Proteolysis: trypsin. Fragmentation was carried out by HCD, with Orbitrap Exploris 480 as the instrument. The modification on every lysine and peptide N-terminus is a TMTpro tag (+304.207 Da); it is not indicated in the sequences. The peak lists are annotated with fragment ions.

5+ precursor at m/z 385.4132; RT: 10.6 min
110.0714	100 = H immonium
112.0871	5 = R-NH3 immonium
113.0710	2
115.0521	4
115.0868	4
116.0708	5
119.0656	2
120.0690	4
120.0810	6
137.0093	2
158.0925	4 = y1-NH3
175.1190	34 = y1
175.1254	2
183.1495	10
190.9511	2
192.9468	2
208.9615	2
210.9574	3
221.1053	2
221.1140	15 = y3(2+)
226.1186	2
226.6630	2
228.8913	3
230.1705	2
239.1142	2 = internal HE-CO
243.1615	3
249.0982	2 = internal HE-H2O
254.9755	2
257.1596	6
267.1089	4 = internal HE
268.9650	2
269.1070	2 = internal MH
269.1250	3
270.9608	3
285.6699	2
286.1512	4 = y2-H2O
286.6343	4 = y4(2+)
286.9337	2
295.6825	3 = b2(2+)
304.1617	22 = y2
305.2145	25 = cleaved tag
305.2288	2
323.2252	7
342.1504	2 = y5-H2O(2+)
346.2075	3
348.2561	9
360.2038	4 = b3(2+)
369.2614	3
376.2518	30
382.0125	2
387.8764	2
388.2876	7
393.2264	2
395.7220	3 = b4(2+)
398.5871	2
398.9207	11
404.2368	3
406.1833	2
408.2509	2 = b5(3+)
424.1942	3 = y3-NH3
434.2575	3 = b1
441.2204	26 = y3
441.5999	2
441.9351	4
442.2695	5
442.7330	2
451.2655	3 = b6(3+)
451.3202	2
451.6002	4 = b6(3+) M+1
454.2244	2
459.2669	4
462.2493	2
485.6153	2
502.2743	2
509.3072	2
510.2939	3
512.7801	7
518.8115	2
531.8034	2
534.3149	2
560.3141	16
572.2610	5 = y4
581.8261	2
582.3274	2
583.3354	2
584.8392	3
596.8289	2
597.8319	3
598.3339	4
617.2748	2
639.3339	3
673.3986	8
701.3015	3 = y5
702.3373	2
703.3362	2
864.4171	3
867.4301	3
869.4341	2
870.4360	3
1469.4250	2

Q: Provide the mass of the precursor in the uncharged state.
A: Result 1922.030 Da; calc: (m/z − 1.00728) × 5.

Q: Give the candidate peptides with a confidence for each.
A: EREAKEMHER, confident